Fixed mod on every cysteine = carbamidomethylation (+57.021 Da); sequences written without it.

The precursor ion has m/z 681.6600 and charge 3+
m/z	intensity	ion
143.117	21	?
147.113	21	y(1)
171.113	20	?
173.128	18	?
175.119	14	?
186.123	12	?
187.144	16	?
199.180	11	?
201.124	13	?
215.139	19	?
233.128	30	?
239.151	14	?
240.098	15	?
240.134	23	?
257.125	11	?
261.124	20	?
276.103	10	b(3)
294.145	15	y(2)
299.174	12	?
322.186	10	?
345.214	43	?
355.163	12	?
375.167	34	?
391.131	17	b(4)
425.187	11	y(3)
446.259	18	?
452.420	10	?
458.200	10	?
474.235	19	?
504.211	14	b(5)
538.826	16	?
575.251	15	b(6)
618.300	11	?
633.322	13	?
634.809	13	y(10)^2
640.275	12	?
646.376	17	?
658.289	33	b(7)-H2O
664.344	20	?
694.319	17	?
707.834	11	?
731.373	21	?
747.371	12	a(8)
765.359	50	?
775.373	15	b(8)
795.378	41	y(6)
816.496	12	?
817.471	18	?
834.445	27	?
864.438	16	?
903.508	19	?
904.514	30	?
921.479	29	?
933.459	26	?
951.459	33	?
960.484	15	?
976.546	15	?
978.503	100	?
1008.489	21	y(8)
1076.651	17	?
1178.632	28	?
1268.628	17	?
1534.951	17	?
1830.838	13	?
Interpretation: M(+15.99)GADIATVPYNVIEQMM(+15.99)K
P(correct): 85%
Could also be: M(+15.99)GADIATVPYNVIEQM(+15.99)MK, probability 15%
Modifications: oxidation on M1 and oxidation on M17 | Formula: C87H143N21O29S3 | Error: +2.9 ppm | Bond coverage: 10 of 17 | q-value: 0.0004 | From protein: Probable transaldolase (tal, B0MBN2) | Residues: 179-196 | Species: Anaerostipes caccae | Observed mass: 2041.958 Da
Looks chimeric with: GIQQAFEQYASGLSLTPTK, charge 3, m/z 680.36; its peaks: b(2) 171.113, b(3) 299.174, y(3) 345.214, y(4) 446.259, y(6) 646.376

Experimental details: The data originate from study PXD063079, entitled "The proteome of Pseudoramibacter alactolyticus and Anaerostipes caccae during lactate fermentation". The study's record names Anaerostipes caccae and Pseudoramibacter alactolyticus. The digestion used trypsin. The measurements used Q Exactive as the mass spectrometer and HCD for fragmentation.